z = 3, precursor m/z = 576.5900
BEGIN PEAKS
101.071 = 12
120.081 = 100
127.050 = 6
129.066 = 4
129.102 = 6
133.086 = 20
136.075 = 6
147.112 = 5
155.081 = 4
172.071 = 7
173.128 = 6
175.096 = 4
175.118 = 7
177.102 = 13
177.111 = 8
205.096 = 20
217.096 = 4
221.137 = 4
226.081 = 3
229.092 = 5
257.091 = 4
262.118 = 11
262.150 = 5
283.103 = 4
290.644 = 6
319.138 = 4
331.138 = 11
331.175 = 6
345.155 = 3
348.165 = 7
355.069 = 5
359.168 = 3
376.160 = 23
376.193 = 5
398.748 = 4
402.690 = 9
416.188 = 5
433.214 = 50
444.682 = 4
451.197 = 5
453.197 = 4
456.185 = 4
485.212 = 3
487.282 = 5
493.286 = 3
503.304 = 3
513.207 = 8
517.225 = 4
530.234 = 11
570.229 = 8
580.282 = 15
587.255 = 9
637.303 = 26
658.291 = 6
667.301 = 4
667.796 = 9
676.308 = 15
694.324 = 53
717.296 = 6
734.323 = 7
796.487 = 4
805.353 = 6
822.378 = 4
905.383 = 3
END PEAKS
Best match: FGGNPGGFGNQGGFGNSR isolated at M+1 (very likely)
Modifications: none
Organism: Homo sapiens
Order taken from the database: F1-G2, P5-G6, G9-N10
Peaks accounted for: 101.07 = Imm-Q; 120.08 = Imm-F; 155.08 = PG internal; 172.07 = GN internal; 175.12 = y1; 177.10 = a2; 205.10 = b2; 229.09 = GGN internal; 262.12 = b3; 262.15 = y2; 290.64 = y5^2; 319.14 = FGN internal; 348.17 = a4; 359.17 = y3-17; 376.16 = b4; 376.19 = y3; 402.69 = y8-18^2; 416.19 = y4-17; 433.21 = y4; 456.19 = b5-17; 513.21 = b6-17; 530.23 = b6; 570.23 = b7-17; 580.28 = y5; 587.26 = b7; 637.30 = y6; 667.30 = y14-18^2; 667.80 = y14-17^2; 676.31 = y14^2; 694.32 = y7; 717.30 = b8-17; 734.32 = b8; 805.35 = y8-17; 822.38 = y8; 905.38 = b10

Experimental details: Species of origin: Homo sapiens. K562 nuclei, UV-crosslinked (0.4 J/cm2) or not; serial poly(A) capture, RNase digestion; trypsin; direct injection or SAX pH fractions (or SCX for nuclear/cytoplasmic proteomes); nanoLC C18 180 min, Q Exactive Plus, DDA top12. Sample conditions: strain: K562; material: nuclei; treatment: UV crosslinking; dose: 0.4 J/cm2 UVC; extract: serial poly(A) RNA interactome capture; method: nanoLC-MS/MS Q Exactive Plus, data-dependent; fraction: strong anion exchange pH 11. Proteins were cut into peptides with trypsin. The data were collected using HCD fragmentation.